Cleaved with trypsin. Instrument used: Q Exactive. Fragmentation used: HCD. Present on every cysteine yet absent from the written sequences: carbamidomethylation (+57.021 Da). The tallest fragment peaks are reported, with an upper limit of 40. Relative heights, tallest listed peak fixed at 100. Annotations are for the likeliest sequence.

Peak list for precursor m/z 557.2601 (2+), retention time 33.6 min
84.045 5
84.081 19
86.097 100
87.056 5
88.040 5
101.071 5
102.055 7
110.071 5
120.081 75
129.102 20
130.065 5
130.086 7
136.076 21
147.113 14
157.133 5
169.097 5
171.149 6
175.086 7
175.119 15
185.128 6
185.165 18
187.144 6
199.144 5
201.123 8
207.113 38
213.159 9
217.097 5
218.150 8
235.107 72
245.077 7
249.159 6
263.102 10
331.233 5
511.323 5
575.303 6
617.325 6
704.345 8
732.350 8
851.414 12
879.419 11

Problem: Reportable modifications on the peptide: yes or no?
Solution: None.

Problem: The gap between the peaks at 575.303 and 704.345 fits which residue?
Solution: With a residue mass of 129.043, glutamate (E) matches the gap of 129.042.

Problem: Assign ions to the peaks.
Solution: y1 = 147.113, y2 = 218.150, y3 = 331.233, y5 = 575.303, y6 = 704.345, y7 = 851.414, b2 = 263.102, y1-H2O = 129.102, y1-NH3 = 130.086, y2-NH3 = 201.123, a1 = 88.040, a2 = 235.107, internal LA-CO = 157.133, internal LA = 185.128, internal ED = 245.077, imm(E-H2O) = 84.045, imm(K-NH3) = 84.081, imm(L/I) = 86.097, imm(E) = 102.055, imm(F) = 120.081

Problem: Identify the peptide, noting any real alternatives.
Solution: DFFEDELAK
Conf.: 99%

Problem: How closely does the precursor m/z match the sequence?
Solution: That is an error of +2.7 ppm, since the calculated m/z is 557.2586.